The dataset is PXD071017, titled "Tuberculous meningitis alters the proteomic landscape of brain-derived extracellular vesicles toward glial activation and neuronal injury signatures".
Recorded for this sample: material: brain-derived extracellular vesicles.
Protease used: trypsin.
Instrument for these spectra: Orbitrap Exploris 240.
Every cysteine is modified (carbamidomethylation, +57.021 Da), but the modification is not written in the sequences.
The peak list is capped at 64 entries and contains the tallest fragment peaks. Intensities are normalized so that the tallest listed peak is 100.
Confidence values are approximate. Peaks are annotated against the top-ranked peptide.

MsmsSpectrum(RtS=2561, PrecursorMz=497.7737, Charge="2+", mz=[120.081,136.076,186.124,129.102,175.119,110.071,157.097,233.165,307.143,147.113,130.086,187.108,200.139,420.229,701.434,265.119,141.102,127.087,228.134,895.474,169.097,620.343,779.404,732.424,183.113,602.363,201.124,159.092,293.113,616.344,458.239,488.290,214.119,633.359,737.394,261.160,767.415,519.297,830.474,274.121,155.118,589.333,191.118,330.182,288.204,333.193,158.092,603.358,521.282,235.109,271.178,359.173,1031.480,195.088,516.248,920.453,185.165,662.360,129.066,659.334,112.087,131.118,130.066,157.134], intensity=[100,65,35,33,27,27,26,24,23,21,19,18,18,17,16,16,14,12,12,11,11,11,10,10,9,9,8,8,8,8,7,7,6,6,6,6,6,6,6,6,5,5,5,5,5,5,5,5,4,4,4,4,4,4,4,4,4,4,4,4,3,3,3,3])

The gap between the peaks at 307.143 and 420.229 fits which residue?
The match is leucine or isoleucine (L/I): gap 113.086, residue mass 113.084.

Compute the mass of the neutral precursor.
The m/z less the proton mass (1.00728), all multiplied by 2, is 993.533 Da.

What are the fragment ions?
147.113 -> y1; 307.143 -> y2; 420.229 -> y3; 519.297 -> y4; 620.343 -> y5; 767.415 -> y6; 895.474 -> y8; 157.097 -> b2; 228.134 -> b3; 130.086 -> y1-NH3; 458.239 -> b5-H2O; 129.102 -> a2; 200.139 -> a3; 120.081 -> immonium F

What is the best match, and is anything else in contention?
VGAFTVICK
Estimated confidence: firm
Could also be: n/a